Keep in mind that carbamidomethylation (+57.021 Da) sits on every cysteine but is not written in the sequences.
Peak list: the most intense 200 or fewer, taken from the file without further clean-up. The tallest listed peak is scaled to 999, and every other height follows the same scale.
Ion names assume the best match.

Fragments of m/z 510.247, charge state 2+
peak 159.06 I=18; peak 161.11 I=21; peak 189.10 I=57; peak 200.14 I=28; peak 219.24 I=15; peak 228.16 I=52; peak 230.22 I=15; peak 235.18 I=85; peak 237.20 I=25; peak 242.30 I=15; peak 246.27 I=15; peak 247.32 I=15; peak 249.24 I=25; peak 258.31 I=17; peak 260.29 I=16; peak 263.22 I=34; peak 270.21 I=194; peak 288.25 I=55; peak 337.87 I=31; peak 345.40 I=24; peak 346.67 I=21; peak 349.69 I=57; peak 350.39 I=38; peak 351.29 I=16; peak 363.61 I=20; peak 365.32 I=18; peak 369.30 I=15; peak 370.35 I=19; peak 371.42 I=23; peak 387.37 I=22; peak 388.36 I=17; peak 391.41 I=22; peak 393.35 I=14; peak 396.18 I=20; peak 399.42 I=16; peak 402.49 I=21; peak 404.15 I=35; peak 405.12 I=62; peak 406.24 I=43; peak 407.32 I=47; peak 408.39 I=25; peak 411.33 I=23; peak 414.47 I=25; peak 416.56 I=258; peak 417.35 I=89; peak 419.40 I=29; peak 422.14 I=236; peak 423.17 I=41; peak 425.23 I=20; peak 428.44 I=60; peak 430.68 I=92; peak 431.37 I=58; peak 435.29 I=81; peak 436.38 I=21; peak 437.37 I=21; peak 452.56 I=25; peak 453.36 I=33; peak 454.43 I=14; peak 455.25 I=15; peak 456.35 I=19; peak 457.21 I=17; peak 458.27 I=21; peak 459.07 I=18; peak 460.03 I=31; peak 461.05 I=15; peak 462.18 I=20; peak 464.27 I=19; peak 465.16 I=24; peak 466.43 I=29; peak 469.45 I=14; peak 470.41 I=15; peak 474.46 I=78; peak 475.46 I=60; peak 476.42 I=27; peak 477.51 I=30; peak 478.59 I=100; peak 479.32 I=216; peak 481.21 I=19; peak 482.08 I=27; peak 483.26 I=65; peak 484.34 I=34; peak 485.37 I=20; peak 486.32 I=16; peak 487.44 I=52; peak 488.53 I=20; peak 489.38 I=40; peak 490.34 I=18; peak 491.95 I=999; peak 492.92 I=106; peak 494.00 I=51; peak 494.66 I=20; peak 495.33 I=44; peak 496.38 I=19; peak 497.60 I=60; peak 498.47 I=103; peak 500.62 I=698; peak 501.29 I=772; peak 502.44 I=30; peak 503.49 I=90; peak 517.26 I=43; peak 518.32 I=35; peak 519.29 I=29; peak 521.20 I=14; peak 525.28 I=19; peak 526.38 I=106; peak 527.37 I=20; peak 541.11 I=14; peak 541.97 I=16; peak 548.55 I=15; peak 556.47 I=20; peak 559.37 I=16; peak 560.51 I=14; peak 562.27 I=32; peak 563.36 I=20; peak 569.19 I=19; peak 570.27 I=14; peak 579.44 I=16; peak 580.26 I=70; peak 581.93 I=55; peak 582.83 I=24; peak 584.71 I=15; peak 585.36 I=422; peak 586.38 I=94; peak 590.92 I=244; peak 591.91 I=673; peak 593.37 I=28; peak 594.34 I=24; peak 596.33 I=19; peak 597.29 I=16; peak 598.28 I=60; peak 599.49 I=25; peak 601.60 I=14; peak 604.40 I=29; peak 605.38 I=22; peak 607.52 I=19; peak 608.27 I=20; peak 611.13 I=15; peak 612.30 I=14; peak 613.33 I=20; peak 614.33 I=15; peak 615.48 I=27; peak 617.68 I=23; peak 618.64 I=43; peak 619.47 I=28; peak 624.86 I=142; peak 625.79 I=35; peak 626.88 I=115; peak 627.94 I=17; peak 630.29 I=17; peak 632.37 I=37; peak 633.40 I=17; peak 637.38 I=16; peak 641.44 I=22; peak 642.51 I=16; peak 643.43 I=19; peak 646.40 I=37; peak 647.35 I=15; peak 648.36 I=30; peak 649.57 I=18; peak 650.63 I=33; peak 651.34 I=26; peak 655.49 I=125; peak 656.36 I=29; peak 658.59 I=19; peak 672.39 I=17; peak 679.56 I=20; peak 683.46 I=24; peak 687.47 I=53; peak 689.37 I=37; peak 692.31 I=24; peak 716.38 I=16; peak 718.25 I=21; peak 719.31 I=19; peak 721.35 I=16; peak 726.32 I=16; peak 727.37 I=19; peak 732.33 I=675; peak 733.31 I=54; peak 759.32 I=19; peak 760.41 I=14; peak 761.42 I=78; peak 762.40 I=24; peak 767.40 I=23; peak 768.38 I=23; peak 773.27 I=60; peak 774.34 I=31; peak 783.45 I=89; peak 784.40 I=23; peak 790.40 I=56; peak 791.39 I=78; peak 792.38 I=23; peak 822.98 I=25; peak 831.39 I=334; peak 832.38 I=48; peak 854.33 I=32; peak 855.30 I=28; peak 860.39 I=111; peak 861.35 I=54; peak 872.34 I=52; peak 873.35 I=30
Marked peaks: 161.11 a2, 189.10 b2, 270.21 b3-H2O, 416.56 y7 2+, 422.14 y4, 423.17 y4 iso1, 435.29 b4, 436.38 b4 iso1, 501.29 precursor-H2O 2+, 585.36 y5, 586.38 y5 iso1, 598.28 b5, 655.49 b6, 656.36 b6 iso1, 732.33 y6, 733.31 y6 iso1, 831.39 y7, 832.38 y7 iso1
What it could be:
1. TSVFYGM[Oxidation]AK - 99%
Formula: C46H70N10O14S
Theoretical neutral mass: 1018.4794 Da
Matched intensity: 29%
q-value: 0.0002
Measured neutral mass: 1018.479 Da
Order taken from the database: T1-S2, M7-K9

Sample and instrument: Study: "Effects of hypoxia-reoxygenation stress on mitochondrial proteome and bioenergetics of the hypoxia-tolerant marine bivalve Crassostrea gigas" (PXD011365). The sample was prepared from Magallana gigas. Sample conditions: material: gill mitochondria; extract: phosphoprotein-enriched mitochondrial proteins. The peptides come from proteins digested with trypsin. MS2 resolution: low (0.5 m/z tolerance).